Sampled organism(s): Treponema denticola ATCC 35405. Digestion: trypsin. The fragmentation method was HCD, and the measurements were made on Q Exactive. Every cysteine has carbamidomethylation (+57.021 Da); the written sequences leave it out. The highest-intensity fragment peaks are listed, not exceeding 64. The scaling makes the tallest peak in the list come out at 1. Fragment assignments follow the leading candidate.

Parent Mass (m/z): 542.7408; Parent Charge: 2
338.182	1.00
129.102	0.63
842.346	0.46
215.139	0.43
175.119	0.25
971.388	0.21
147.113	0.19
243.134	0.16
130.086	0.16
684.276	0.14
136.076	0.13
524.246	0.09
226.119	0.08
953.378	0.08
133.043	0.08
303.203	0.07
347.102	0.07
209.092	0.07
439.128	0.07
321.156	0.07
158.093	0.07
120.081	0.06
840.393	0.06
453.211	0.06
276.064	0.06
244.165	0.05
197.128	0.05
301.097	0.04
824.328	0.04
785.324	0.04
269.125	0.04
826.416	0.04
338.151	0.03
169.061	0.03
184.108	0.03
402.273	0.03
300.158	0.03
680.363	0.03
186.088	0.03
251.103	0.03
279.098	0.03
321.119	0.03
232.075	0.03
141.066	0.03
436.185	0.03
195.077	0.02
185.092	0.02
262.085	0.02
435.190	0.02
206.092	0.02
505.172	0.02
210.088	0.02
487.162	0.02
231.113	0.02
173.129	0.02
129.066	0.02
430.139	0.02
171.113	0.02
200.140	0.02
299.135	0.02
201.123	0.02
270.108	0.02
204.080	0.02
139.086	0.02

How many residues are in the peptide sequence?
The peptide has 9 residues.

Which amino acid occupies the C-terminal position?
Arginine (R).

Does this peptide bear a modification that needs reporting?
No, none to report.

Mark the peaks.
175.119 -> y1; 338.182 -> y2; 453.211 -> y3; 524.246 -> y4; 684.276 -> y5; 785.324 -> y6; 842.346 -> y7; 971.388 -> y8; 243.134 -> b2; 300.158 -> b3; 158.093 -> y1-NH3; 321.156 -> y2-NH3; 436.185 -> y3-NH3; 824.328 -> y7-H2O; 953.378 -> y8-H2O; 215.139 -> a2; 204.080 -> int CA-CO; 232.075 -> int CA; 251.103 -> int DY-CO; 262.085 -> int TC; 279.098 -> int DY; 347.102 -> int CAD; 133.043 -> immonium C(cam); 136.076 -> immonium Y

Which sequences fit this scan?
IEGTCADYR [0.99]

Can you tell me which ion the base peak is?
The peak at m/z 338.182 belongs to y2, i.e. the last 2 residues (YR), charge 1+.

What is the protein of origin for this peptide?
Hydrolase, carbon-nitrogen family (TDE_2666, Q73JA9), residues 121 to 129.